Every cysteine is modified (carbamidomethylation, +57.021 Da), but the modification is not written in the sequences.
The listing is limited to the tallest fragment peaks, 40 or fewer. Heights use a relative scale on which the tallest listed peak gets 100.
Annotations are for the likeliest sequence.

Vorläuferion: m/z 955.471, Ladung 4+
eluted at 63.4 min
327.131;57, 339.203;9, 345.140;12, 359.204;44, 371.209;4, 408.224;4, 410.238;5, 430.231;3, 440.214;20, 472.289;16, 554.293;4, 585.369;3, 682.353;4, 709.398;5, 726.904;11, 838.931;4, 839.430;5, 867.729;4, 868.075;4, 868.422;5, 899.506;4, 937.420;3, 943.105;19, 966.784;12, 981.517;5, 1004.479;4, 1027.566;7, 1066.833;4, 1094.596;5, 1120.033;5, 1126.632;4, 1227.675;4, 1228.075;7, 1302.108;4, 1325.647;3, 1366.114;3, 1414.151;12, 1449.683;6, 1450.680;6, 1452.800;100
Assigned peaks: {"LPQ internal": 339.203, "ADAS internal": 345.140, "LAW internal": 371.209, "y15++": 838.931, "y15++ isotope": 839.430, "y25+++": 943.105, "y26+++": 966.784, "y27+++": 1004.479, "y25++": 1414.151, "y26++": 1449.683, "b13": 1452.800}
Peptide matches:
#1 VLPQLAWLAPEFSEACSQDKFMQADASRPEGLAR | 60%

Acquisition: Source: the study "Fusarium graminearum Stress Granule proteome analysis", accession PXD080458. The biological source of the sample is Fusarium graminearum. Conditions of this sample: extract: stress granule-enriched fraction. The digesting enzyme was trypsin. Measured on Q Exactive.